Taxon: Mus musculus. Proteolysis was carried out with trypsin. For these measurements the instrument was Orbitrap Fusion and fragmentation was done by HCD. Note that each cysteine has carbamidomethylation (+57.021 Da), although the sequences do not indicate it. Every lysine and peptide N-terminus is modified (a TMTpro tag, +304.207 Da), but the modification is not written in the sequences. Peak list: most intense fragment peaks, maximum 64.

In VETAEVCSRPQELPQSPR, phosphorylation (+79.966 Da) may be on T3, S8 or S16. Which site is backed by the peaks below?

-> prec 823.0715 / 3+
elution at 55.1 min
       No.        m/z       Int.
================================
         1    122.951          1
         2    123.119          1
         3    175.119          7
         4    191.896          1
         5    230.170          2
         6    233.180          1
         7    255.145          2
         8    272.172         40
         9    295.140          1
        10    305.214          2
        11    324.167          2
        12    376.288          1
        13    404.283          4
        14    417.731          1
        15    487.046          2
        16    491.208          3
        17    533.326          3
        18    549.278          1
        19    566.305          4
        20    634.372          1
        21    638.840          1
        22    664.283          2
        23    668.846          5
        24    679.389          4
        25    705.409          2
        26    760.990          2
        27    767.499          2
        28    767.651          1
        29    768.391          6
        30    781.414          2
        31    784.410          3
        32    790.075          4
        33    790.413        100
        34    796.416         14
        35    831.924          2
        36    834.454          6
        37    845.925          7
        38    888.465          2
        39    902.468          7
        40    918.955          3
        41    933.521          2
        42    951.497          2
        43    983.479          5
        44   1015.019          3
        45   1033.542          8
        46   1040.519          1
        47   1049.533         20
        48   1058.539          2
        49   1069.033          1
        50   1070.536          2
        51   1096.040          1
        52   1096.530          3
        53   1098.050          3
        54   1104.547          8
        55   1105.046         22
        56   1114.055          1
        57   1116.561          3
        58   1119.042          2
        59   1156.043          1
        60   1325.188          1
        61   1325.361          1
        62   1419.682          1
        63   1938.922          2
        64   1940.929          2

Checked against b9^2 at 668.846, b12^2 at 845.925 and b13^2 at 902.468: S16 fits, no fit for S8. b5 at 834.454, b12^2 at 845.925 and b13^2 at 902.468 can be explained by S16 but not by T3. Modified at S16: VETAEVCSRPQELPQS(ph)PR.

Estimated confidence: 0.99
Fragment assignments: 175.119: y1, 255.145: y2-NH3, 272.172: y2, 305.214: cleaved tag, 376.288: a1, 404.283: b1, 533.326: b2, 566.305: y5-H3PO4, 634.372: b3, 638.840: y11-H3PO4^2, 664.283: y5, 668.846: b9^2, 679.389: y6-H3PO4, 705.409: b4, 768.391: y13-H3PO4^2, 790.413: precursor-H3PO4^3, 834.454: b5, 845.925: b12^2, 902.468: b13^2, 918.955: y16-H3PO4^2, 933.521: b6, 983.479: y17-H3PO4^2, 1015.019: b15^2, 1033.542: y9-H3PO4, 1049.533: b16-H3PO4^2, 1098.050: b17-H3PO4^2